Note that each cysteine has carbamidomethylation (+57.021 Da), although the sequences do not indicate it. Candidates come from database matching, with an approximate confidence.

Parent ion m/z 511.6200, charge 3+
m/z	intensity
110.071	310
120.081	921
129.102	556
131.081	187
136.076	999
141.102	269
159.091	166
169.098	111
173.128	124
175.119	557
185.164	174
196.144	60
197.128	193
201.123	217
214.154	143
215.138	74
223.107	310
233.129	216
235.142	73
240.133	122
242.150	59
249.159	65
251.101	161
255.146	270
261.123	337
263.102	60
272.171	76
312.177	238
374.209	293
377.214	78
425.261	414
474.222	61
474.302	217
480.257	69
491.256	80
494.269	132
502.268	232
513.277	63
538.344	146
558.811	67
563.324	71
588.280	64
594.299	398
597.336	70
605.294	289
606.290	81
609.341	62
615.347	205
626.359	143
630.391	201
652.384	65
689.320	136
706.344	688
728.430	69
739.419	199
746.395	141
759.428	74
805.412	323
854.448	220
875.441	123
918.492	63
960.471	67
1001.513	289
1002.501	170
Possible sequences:
1. QLPYILVTNNTTR [0.99]
PTMs: none
Molecular formula: C68H113N19O21
Theoretical neutral mass: 1531.8358 Da
Matched intensity: 34%
Bond coverage: 9 of 12
Peak identities: imm. Y 136.08, y1 175.12, a2 214.15, b2 242.15, LPY internal 374.21, y3 377.21, y4-NH3 474.22, y4 491.26, b4 502.27, y5-NH3 588.28, b5-H2O 597.34, y5 605.29, b5 615.35, y6-NH3 689.32, y6 706.34, b6 728.43, y7 805.41, y8 918.49

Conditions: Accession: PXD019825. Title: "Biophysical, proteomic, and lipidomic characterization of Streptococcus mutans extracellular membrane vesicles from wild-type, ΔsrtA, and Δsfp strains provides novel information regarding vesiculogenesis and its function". Organism(s): Streptococcus mutans serotype C. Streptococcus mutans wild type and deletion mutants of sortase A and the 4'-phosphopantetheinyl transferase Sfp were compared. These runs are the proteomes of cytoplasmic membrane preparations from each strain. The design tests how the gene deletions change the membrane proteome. Sample conditions: material: cytoplasmic membrane; medium: Terleckyj defined medium; genotype: sfp deletion. Enzyme used for proteolysis: trypsin. The measurements were made on Q Exactive HF.